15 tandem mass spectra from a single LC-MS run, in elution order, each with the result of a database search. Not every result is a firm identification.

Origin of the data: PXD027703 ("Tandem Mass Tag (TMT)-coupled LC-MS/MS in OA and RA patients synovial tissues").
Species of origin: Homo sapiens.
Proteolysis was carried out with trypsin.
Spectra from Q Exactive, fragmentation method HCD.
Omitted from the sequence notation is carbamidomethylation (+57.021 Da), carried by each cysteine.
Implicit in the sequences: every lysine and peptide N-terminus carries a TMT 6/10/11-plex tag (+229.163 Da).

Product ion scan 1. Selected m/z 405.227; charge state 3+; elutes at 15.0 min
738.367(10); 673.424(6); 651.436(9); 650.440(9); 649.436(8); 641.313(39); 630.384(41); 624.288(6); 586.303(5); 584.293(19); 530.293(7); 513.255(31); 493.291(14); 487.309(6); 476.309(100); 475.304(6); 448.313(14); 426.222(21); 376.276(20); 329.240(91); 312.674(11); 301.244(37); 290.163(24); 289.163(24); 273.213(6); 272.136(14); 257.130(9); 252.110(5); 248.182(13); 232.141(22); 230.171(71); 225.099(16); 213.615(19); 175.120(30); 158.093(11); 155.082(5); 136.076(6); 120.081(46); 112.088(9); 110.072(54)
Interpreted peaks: y1 +R (175.120), y2 +N (289.163), y3 +H (426.222), y3^2 (213.615), y4 +S (513.255), y4^2 (257.130), y5 +A (584.293), y6 +G (641.313), y7 +P (738.367), b1 +V (329.240), b2 +F (476.309), b4 +PG (630.384), y1-17 (158.093), y2-17 (272.136), y6-17 (624.288), a1 (301.244), a2 (448.313), int PG (155.082), int SH (225.099), int HN (252.110), immonium H (110.072), immonium R-17 (112.088), immonium F (120.081), intact tag (230.171)
Best hit: VFPGASHNR [secure]
Modifications: only the fixed ones
Chemical formula: C51[13C]4H85N16[15N]O14
Taxon: Homo sapiens

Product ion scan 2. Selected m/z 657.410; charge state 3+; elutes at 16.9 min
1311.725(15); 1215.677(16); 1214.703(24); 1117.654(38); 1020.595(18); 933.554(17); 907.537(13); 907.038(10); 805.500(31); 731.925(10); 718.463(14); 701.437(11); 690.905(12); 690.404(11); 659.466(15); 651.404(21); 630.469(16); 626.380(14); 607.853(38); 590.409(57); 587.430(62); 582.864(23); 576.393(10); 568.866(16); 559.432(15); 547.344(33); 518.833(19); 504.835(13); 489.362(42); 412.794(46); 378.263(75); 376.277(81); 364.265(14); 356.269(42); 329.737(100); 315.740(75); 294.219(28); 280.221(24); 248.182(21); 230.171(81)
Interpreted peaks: y1 +K (376.277), y2 +I (489.362), y3 +T (590.409), y4 +Q (718.463), y5 +S (805.500), y7 +GA (933.554), y8 +S (1020.595), y9 +P (1117.654), y10 +P (1214.703), y10^2 (607.853), b1 +K (587.430), b1^2 (294.219), b2^2 +A (329.737), b3^2 +P (378.263), b6^2 +PPS (518.833), b7^2 +G (547.344), b8^2 +A (582.864), b9^2 +S (626.380), b10^2 +Q (690.404), y4-17 (701.437), b11-18^2 (731.925), a1 (559.432), a2 (630.469), parent-17^3 (651.404), intact tag (230.171), b10^2 iso1 (690.905)
Best hit: KAPPPSGASQTIK as its M+1 isotope [secure]
Modifications: only the fixed ones
Chemical formula: C80[13C]12H156N19[15N]3O24
Taxon: Homo sapiens

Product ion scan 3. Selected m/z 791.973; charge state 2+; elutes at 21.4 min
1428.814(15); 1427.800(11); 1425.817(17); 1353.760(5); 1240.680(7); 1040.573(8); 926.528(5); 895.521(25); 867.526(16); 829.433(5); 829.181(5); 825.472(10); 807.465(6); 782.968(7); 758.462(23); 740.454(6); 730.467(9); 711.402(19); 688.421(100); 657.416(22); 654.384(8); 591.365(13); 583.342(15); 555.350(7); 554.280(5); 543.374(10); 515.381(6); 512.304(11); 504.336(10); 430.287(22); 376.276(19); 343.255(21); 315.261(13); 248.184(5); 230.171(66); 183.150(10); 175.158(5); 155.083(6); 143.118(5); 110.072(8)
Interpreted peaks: y1 +K (376.276), y2 +Q (504.336), y3 +S (591.365), y4 +P (688.421), y5 +H (825.472), y6 +T (926.528), y7 +N (1040.573), y9 +SI (1240.680), b1 +L (343.255), b2 +S (430.287), b3 +I (543.374), b4 +N (657.416), b5 +T (758.462), b6 +H (895.521), y5-18 (807.465), b5-18 (740.454), a1 (315.261), a3 (515.381), a5 (730.467), a6 (867.526), parent-18^2 (782.968), immonium H (110.072), intact tag (230.171)
Best hit: LSINTHPSQK [secure]
Modifications: only the fixed ones
Chemical formula: C64[13C]8H121N17[15N]2O20
Taxon: Homo sapiens

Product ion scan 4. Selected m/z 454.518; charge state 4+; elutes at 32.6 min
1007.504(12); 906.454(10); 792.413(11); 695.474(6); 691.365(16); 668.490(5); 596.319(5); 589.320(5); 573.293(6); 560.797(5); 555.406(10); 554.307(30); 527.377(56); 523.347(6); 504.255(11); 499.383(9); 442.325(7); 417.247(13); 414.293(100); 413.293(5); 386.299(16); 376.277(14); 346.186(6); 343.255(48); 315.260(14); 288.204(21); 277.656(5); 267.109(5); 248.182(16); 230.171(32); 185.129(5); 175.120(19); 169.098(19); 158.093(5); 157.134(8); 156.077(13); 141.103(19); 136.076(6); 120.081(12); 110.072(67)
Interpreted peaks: y1 +R (175.120), y2 +L (288.204), y3 +E (417.247), y4 +H (554.307), y4^2 (277.656), y5 +H (691.365), y5^2 (346.186), y6 +T (792.413), y7 +N (906.454), y8 +T (1007.504), y8^2 (504.255), y9^2 +L (560.797), y10^2 +A (596.319), b1 +L (343.255), b2 +A (414.293), b3 +L (527.377), b5 +PA (695.474), y1-17 (158.093), a1 (315.260), a2 (386.299), a3 (499.383), int PA-28 (141.103), int AL-28 (157.134), int PA (169.098), int AL (185.129), int HE (267.109), immonium H (110.072), intact tag (230.171)
Best hit: LALPALTNTHHELR [secure]
Modifications: only the fixed ones
Chemical formula: C78[13C]4H136N23[15N]O22
Taxon: Homo sapiens

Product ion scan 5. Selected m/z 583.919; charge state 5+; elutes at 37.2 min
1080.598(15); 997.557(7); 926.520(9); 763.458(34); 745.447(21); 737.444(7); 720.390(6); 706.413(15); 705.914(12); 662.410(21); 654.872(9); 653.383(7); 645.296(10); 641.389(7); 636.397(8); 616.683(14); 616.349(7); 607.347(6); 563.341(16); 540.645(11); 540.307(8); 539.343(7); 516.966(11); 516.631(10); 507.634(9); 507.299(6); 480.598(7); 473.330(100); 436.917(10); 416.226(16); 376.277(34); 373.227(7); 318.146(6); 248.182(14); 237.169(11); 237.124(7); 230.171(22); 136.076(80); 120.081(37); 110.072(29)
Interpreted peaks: y1 +K (376.277), y2 +Y (539.343), y3 +N (653.383), b8^2 (654.872), b8^3 (436.917), b9^2 +M (720.390), b9^3 (480.598), immonium H (110.072), immonium F (120.081), immonium Y (136.076), intact tag (230.171)
Best hit: KPDVSHGEMVSGFGPIYNYK as its M+3 isotope [uncertain]

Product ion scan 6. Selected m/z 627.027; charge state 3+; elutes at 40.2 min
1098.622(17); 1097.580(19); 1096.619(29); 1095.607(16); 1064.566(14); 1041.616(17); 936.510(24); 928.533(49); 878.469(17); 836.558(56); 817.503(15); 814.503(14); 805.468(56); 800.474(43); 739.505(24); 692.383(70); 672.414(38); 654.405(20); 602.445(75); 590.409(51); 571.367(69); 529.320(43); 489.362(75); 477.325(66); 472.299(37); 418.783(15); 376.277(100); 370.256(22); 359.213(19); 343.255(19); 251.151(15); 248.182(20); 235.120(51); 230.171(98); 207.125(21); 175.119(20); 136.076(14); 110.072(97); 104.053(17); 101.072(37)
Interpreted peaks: y1 +K (376.277), y2 +T (477.325), y3 +L (590.409), y5 +SH (814.503), b3 +GLE (529.320), b4 +Y (692.383), b5 +I (805.468), b6 +M (936.510), b7 +Q (1064.566), immonium Q (101.072), immonium M (104.053), immonium H (110.072), immonium Y (136.076), intact tag (230.171)
Best hit: GLEYIMQSHLTK as its M+1 isotope [secure]
Modifications: only the fixed ones
Chemical formula: C79[13C]8H142N18[15N]2O23S
Taxon: Homo sapiens

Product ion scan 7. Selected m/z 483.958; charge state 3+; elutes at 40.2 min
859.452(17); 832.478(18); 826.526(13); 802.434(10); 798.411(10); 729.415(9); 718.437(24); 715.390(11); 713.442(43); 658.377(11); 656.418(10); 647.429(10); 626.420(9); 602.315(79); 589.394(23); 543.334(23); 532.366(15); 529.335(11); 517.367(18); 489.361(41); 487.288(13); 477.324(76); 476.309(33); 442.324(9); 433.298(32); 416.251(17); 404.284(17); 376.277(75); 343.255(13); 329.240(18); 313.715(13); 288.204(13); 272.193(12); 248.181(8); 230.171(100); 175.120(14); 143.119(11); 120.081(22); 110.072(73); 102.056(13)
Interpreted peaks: y1 +K (376.277), y2 +T (477.324), y4 +GI (647.429), b1 +W (416.251), b2 +A (487.288), b3 +D (602.315), b5 +LS (802.434), b6 +G (859.452), intact tag (230.171)
Best hit: WADLSGITK as its M+1 isotope [secure]
Modifications: only the fixed ones
Chemical formula: C61[13C]8H111N13[15N]2O18
Taxon: Homo sapiens

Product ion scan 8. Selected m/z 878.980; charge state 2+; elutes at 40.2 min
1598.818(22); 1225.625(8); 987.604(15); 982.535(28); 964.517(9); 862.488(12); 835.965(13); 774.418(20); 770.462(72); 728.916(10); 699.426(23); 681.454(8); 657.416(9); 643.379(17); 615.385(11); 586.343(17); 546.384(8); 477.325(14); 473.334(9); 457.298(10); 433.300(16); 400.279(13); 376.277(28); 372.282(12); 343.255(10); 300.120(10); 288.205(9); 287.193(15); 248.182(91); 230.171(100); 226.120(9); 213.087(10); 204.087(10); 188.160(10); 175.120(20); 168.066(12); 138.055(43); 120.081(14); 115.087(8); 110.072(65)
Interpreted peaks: y1 +R (175.120), y2 +L (288.205), y9 (982.535), b1 +G (287.193), b2 +I (400.279), b3 +G (457.298), b4 +W (643.379), b5 +M (774.418), y9-18 (964.517), a2 (372.282), a4 (615.385), intact tag (230.171)
Best hit: GIGWMPQGSPEVLR as its M+1 isotope [secure]
Modifications: only the fixed ones
Chemical formula: C76[13C]4H127N20[15N]O21S
Taxon: Homo sapiens

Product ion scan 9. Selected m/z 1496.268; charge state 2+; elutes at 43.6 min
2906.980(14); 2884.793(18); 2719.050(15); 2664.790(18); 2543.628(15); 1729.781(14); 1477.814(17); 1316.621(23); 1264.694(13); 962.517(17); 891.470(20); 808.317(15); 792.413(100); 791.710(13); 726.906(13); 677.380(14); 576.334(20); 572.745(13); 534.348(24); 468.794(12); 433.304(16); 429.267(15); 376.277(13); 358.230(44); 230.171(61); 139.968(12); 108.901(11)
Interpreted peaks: y1 +K (376.277), y2 +G (433.304), y3 +T (534.348), b1 +Q (358.230), b2 +A (429.267), b3 +F (576.334), b4 +T (677.380), b5 +D (792.413), b6 +V (891.470), b7 +A (962.517), intact tag (230.171)
Best hit: QAFTDVATGSLGQGLGAACGMAYTGK as its M+1 isotope [probable]
Modifications: only the fixed ones
Chemical formula: C123[13C]8H210N32[15N]2O41S2
Taxon: Homo sapiens

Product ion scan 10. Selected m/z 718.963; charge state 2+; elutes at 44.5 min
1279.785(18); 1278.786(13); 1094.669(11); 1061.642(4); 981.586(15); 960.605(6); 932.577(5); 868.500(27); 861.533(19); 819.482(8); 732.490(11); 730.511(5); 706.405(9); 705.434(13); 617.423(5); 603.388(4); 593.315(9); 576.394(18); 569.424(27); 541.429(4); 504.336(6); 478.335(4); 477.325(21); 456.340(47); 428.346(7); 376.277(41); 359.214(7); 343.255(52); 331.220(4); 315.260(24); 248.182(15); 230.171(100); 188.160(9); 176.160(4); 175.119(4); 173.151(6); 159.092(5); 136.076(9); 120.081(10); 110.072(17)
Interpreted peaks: y1 +K (376.277), y2 +Q (504.336), y3 +L (617.423), y4 +L (730.511), b1 +E (359.214), b3 +FS (593.315), b4 +I (706.405), b5 +L (819.482), b6 +L (932.577), a1 (331.220), immonium F (120.081), intact tag (230.171)
Best hit: EFSILLQK as its M+1 isotope [probable]
Modifications: only the fixed ones
Chemical formula: C62[13C]8H116N12[15N]2O17
Taxon: Homo sapiens

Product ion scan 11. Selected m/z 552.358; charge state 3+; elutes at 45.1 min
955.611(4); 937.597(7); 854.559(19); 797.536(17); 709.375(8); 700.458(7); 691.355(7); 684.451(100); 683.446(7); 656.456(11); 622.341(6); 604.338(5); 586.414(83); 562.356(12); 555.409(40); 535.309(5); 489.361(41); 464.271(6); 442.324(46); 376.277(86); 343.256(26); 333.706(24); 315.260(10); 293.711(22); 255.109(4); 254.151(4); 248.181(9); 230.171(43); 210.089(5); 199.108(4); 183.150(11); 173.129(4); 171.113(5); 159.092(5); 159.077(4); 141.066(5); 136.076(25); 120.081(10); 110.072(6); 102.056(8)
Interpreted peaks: y1 +K (376.277), y2 +L (489.361), y3 +P (586.414), y3^2 (293.711), y4 +N (700.458), b1 +I (343.256), b2 +V (442.324), b3 +I (555.409), b4 +E (684.451), b5 +L (797.536), b6 +G (854.559), b7 +T (955.611), b7-18 (937.597), a1 (315.260), a4 (656.456), int GT-18 (141.066), int GT (159.077), int LG (171.113), immonium E (102.056), intact tag (230.171)
Best hit: IVIELGTNPLK [secure]
Modifications: only the fixed ones
Chemical formula: C71[13C]8H137N15[15N]2O20
Taxon: Homo sapiens

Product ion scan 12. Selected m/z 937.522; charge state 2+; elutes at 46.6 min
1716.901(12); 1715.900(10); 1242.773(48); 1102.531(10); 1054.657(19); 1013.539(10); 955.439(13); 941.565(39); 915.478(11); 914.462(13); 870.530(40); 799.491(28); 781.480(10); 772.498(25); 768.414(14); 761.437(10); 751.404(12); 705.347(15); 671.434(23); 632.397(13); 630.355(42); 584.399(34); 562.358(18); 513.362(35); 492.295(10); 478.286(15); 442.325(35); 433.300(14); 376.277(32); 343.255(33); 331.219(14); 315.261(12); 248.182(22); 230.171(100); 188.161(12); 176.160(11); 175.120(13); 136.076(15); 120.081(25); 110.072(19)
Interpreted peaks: y1 +K (376.277), y2 +G (433.300), y4 +AQ (632.397), y5 +E (761.437), b1 +T (331.219), b2 +F (478.286), b4 +LC (751.404), b5 +Y (914.462), b6 +V (1013.539), y7-18 (941.565), immonium F (120.081), immonium Y (136.076), intact tag (230.171)
Best hit: TFLCYVVEAQGK as its M+1 isotope [secure]
Modifications: only the fixed ones
Chemical formula: C80[13C]8H139N17[15N]2O23S
Taxon: Homo sapiens

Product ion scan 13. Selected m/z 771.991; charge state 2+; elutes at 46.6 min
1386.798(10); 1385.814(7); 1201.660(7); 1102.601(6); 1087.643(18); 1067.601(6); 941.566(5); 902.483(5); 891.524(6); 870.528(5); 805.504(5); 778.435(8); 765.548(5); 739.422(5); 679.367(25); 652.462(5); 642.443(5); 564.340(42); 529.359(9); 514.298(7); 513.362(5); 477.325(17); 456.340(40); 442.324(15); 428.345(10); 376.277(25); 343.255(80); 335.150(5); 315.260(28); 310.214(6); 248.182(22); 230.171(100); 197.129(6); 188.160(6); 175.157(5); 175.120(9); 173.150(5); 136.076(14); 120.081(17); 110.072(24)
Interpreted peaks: y1 +K (376.277), y3 +GM (564.340), y4 +N[Deamidated] (679.367), y5 +V (778.435), y6 +L (891.524), y8 +PV (1087.643), b1 +L (343.255), b2 +I (456.340), b4 +PV (652.462), b5 +L (765.548), a1 (315.260), a2 (428.345), int PV (197.129), int IPV (310.214), intact tag (230.171)
Best hit: LIPVLVN[Deamidated]GMK [secure]
Modifications: deamidation on N7
Chemical formula: C66[13C]8H129N13[15N]2O17S
Taxon: Homo sapiens

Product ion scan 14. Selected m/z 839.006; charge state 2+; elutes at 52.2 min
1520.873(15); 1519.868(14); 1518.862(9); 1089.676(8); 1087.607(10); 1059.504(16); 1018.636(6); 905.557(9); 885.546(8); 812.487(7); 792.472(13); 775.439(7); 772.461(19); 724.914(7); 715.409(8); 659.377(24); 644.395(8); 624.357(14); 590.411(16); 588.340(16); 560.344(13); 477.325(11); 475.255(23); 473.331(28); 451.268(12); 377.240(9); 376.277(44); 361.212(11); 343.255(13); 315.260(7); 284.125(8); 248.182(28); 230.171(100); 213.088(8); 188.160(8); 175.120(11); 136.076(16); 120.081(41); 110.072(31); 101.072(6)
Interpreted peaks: y1 +K (376.277), y2 +T (477.325), y3 +L (590.411), y5 +SD (792.472), y6 +L (905.557), y7 +L (1018.636), y8 +A (1089.676), b1 +M (361.212), b2 +N (475.255), b3 +I (588.340), b4 +A (659.377), b5 +L (772.461), b6 +L (885.546), b8 +SD (1087.607), y5-17 (775.439), a3 (560.344), intact tag (230.171)
Best hit: MNIALLSDLTK [secure]
Modifications: only the fixed ones
Chemical formula: C69[13C]8H135N15[15N]2O21S
Taxon: Homo sapiens

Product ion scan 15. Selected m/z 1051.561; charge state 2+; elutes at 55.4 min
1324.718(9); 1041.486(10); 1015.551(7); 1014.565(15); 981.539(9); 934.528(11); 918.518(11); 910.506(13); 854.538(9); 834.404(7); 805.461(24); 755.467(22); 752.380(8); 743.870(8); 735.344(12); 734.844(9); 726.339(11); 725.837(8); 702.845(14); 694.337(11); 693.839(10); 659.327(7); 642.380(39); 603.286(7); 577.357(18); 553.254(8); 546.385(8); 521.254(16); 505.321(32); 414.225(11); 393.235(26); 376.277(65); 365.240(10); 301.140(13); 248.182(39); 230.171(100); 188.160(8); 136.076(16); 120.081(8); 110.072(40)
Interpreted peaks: y1 +K (376.277), y3 +GI (546.385), y6 +GCF (910.506), y7 +A (981.539), b1 +Y (393.235), b3 +IA (577.357), b5 +LD (805.461), a1 (365.240), immonium F (120.081), immonium Y (136.076), intact tag (230.171)
Best hit: YIALDEWAGCFGIK as its M+1 isotope [probable]
Modifications: only the fixed ones
Chemical formula: C93[13C]8H151N19[15N]2O25S
Taxon: Homo sapiens